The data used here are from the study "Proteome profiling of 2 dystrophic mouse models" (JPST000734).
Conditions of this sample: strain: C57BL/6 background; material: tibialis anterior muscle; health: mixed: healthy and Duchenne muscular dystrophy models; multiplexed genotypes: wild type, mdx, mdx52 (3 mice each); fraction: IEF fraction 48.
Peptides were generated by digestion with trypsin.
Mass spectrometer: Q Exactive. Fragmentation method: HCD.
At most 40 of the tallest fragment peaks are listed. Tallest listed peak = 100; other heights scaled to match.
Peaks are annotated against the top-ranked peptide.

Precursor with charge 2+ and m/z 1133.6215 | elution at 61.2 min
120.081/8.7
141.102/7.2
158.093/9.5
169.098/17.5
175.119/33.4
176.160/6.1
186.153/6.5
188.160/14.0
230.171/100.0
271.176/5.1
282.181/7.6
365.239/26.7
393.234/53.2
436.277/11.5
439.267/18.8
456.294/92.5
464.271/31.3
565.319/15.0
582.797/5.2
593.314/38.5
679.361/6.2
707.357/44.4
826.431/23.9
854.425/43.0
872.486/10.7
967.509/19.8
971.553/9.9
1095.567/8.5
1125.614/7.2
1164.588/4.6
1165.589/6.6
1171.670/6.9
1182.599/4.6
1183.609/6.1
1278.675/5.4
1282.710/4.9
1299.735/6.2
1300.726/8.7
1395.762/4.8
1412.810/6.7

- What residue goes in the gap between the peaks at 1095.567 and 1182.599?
  The observed gap, 87.032, agrees with the residue mass of serine (S), 87.032.

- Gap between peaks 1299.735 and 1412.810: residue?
  The spacing comes out at 113.075. That corresponds to leucine or isoleucine (L/I), residue mass 113.084.

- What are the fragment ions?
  [(175.119, "y1"), (456.294, "y4"), (872.486, "y8"), (971.553, "y9"), (1171.670, "y11"), (1299.735, "y12"), (1412.810, "y13"), (393.234, "b1"), (464.271, "b2"), (593.314, "b3"), (707.357, "b4"), (854.425, "b5"), (967.509, "b6"), (1095.567, "b7"), (1182.599, "b8"), (158.093, "y1-NH3"), (271.176, "y2-NH3"), (439.267, "y4-NH3"), (1282.710, "y12-NH3"), (1164.588, "b8-H2O"), (365.239, "a1"), (436.277, "a2"), (565.319, "a3"), (679.361, "a4"), (826.431, "a5"), (141.102, "int PA-CO"), (169.098, "int PA"), (282.181, "int PAL"), (120.081, "imm(F)"), (230.171, "cleaved tag"), (1165.589, "b8-H2O iso1"), (1183.609, "b8 iso1")]

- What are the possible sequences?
  [TMT6plex]-YAENFIQSIVSTVEPALR
Assignment confidence: 99%

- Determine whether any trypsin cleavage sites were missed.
  None.

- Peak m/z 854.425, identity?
  Ion b5 is the peak at m/z 854.425: the first 5 residues (YAENF), charge 1+.

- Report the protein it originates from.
  Phosphoglucomutase-1 (Pgm1, Q9D0F9), residues 35 to 52.